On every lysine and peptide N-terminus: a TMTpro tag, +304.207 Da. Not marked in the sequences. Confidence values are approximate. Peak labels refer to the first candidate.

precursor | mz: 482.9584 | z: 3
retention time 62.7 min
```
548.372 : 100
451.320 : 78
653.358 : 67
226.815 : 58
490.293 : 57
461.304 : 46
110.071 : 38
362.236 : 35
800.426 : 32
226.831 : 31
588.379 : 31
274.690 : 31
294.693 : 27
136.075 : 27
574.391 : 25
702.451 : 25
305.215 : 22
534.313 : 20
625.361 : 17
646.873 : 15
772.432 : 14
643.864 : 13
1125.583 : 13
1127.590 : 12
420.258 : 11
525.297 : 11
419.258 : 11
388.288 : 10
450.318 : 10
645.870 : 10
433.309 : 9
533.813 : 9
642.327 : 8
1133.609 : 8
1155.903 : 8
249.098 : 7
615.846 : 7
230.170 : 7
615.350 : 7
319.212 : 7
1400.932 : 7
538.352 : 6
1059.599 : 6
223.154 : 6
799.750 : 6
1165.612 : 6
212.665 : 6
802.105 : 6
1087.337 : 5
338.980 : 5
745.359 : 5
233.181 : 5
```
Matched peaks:
y1 +K: 451.320
y2 +P: 548.372
y2^2: 274.690
b1 +N: 419.258
b2 +A: 490.293
b3 +Y: 653.358
b4 +F: 800.426
y1-H2O: 433.309
a3: 625.361
a4: 772.432
imm Y: 136.075
whole tag: 305.215
Possible peptides:
#1 NAYFVPK (0.98)
Modifications: only the fixed ones
Molecular formula: C57[13C]14H109N11[15N]4O16
Calculated mass: 1445.8528 Da
Mass error: +0.4 ppm
From protein: ABC transporter, periplasmic domain (Bd1057, Q6MP13)
Organism: Bdellovibrio bacteriovorus
Precursor neutral mass: 1445.853 Da
Order not fixed by the main ion series: none

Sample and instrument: Sample origin: Bdellovibrio bacteriovorus HD100. Recorded for this sample: strain: HD100 and K-12 MG1655; material: cell pellet; genotype: wild type; medium: Ca/HEPES buffer. Proteolysis: trypsin. Data were collected on Orbitrap Fusion Lumos.